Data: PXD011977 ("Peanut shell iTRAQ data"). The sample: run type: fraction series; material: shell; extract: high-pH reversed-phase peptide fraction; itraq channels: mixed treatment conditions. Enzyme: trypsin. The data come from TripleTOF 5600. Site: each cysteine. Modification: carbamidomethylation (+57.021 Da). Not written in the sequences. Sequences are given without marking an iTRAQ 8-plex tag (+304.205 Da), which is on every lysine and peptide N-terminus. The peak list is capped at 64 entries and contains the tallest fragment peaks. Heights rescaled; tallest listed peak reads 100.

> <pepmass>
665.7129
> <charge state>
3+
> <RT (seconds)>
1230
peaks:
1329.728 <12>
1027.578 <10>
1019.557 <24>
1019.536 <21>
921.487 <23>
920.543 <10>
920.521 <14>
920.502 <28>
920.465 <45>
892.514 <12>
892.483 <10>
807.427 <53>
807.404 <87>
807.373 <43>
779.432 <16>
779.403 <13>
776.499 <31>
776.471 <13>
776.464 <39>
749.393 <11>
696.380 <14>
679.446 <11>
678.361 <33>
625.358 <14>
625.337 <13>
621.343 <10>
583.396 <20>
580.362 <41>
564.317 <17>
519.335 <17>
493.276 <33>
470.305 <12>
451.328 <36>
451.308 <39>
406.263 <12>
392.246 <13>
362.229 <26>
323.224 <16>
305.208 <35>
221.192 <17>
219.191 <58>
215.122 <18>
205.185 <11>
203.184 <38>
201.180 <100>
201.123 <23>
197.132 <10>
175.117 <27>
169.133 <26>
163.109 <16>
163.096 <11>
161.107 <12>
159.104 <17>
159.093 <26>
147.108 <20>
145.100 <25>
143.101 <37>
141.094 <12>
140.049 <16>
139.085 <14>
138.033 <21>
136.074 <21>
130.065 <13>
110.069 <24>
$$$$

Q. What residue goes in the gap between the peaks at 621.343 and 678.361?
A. The residue mass of glycine (G) is 57.021, which matches the gap of 57.018.

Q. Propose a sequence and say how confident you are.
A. GMAGGELVVTPVEK - 99%

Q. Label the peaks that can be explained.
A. 451.328 y1 +K, 580.362 y2 +E, 679.446 y3 +V, 776.471 y4 +P, 362.229 b1 +G, 493.276 b2 +M, 564.317 b3 +A, 621.343 b4 +G, 678.361 b5 +G, 807.404 b6 +E, 920.465 b7 +L, 1019.557 b8 +V, 779.403 a6

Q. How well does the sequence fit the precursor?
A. Expected m/z 665.7183; deviation -8.2 ppm.

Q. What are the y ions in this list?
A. y1, y2, y3 and y4.

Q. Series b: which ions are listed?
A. b1, b2, b3, b4, b5, b6, b7 and b8.

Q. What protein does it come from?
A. glutamate synthase (ferredoxin) (Ahy_B06g080360, A0A444YHX7), residues 1473 to 1486 (shared; other genes: 1).